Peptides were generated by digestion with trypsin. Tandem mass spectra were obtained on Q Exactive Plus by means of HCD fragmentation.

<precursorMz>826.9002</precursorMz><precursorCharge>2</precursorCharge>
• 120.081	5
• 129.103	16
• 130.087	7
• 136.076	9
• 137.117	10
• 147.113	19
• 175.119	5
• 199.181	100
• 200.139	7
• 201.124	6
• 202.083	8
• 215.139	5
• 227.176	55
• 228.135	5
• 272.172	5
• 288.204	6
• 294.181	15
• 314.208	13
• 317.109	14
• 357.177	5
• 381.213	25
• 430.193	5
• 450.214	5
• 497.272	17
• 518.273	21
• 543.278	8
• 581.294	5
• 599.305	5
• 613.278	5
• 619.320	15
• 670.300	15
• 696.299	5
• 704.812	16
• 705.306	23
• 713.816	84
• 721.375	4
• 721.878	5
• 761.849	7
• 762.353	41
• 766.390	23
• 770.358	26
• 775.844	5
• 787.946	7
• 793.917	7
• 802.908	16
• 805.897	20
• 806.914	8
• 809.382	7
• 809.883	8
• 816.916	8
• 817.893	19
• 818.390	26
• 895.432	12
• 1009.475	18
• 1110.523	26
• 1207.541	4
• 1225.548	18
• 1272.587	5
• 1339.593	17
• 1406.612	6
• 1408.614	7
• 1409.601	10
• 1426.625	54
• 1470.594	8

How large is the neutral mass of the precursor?
(m/z − 1.00728) × 2 = 1651.786 Da.

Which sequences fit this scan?
LLSNDTNEFTHSFK (very strong)

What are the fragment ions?
120.081: imm. F; 129.103: y1-H2O+; 130.087: y1-NH3+; 147.113: y1+; 199.181: a2+; 201.124: int LS; 202.083: int SN; 227.176: b2+; 294.181: y2+; 314.208: b3+; 317.109: int SND; 381.213: y3+; 430.193: int LSND; 518.273: y4+; 543.278: b5+; 613.278: y10++; 619.320: y5+; 670.300: y11++; 704.812: y12-H2O++; 705.306: y12-NH3++; 713.816: y12++; 761.849: y13-NH3++; 766.390: y6+; 770.358: y13++; 817.893: precursor-H2O++; 818.390: precursor-NH3++; 895.432: y7+; 1009.475: y8+; 1110.523: y9+; 1207.541: y10-H2O+; 1225.548: y10+; 1272.587: b11+; 1339.593: y11+; 1408.614: y12-H2O+; 1409.601: y12-NH3+; 1426.625: y12+

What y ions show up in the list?
y1, y2, y3, y4, y5, y6, y7, y8, y9, y10, y11, y12 and y13.

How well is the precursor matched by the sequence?
Theoretical m/z 826.8994; mass error +1.0 ppm.

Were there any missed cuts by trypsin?
Missed cleavages: none.